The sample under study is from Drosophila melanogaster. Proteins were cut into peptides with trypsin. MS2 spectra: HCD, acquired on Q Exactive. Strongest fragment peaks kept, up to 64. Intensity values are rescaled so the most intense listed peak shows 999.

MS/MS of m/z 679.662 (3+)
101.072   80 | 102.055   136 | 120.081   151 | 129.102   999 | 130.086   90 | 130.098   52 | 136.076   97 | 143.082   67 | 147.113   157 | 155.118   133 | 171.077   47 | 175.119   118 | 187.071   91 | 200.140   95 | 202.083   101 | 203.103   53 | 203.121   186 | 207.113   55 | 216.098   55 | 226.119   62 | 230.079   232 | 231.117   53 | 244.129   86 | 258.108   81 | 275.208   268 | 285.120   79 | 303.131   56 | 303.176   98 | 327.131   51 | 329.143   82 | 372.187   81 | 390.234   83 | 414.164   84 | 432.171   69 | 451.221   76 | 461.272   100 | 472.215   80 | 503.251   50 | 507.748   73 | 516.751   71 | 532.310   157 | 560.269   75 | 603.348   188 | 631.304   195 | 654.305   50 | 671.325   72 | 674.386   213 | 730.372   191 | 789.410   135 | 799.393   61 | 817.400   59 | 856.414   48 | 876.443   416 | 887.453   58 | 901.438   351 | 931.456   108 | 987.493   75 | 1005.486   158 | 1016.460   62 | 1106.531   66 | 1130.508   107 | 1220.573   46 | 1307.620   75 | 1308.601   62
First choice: AKGDSTAVSNTESDAAAADKK, 0.99
PTMs: none; Chemical formula: C81H137N25O36; Explained intensity: 69%; Cleavages seen: 17 of 20; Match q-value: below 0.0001; Source protein: Protein DEK (Dek, Q8T0D3); Residues: 75-95; Protein's organism: Drosophila melanogaster; Stretches of unproven order: A1-K2, G3-D4, S5-T6
Interpreted peaks: {"147.113": "y1", "275.208": "y2", "390.234": "y3", "461.272": "y4", "532.310": "y5", "603.348": "y6", "674.386": "y7", "789.410": "y8", "876.443": "y9", "1005.486": "y10", "503.251": "y10²⁺", "1106.531": "y11", "1220.573": "y12", "1307.620": "y13", "654.305": "y13²⁺", "200.140": "b2", "372.187": "b4", "560.269": "b6", "631.304": "b7", "730.372": "b8", "817.400": "b9", "931.456": "b10", "516.751": "b11²⁺", "129.102": "y1-H2O", "130.086": "y1-NH3", "120.081": "b3-H2O²⁺", "799.393": "b9-H2O", "507.748": "b11-H2O²⁺", "143.082": "internal-AA", "187.071": "internal-DA", "202.083": "internal-SN", "216.098": "internal-NT", "244.129": "internal-DK", "258.108": "internal-DAA", "285.120": "internal-SNT-H2O", "303.131": "internal-SNT", "329.143": "internal-DAAA", "432.171": "internal-SNTE", "102.055": "imm(E)"}